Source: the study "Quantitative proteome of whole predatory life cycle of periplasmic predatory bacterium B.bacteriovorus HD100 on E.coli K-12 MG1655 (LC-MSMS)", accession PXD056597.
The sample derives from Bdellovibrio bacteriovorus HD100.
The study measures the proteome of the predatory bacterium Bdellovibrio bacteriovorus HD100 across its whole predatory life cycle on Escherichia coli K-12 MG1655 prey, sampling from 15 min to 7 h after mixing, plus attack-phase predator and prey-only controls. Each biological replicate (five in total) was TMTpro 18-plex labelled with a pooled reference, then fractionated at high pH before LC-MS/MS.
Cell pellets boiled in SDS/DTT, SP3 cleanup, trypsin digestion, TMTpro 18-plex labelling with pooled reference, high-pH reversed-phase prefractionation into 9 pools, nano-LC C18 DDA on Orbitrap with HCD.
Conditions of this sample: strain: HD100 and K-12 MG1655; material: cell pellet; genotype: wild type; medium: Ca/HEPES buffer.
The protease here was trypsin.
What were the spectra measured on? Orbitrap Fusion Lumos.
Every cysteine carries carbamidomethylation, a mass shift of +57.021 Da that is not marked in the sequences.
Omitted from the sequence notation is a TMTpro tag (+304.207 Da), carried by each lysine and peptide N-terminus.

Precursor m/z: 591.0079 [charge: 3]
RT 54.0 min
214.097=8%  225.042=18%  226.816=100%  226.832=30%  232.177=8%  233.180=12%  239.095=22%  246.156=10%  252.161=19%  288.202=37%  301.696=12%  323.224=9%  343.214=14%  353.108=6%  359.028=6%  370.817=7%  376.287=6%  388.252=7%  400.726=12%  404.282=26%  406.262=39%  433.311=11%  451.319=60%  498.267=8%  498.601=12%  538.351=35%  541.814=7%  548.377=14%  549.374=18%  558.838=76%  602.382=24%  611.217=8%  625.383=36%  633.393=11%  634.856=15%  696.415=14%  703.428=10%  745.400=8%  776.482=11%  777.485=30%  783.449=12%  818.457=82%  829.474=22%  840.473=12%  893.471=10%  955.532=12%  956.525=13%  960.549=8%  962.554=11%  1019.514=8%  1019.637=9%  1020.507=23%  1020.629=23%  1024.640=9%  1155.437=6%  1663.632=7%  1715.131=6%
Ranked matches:
* TPVTDIGSASSK [high, 99%]
Precursor error: -0.1 ppm
Explained intensity: 32%
Backbone bonds with an ion: 11 of 11
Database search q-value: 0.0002
Species: Bdellovibrio bacteriovorus
Neutral mass: 1770.002 Da
Ion assignments: b1 = 406.262, y1-H2O = 433.311, y1 = 451.319, y2 = 538.351, b3 = 602.382, y3 = 625.383, y10++ = 634.856, y4 = 696.415, b4 = 703.428, y5 = 783.449, b5 = 818.457, y6 = 840.473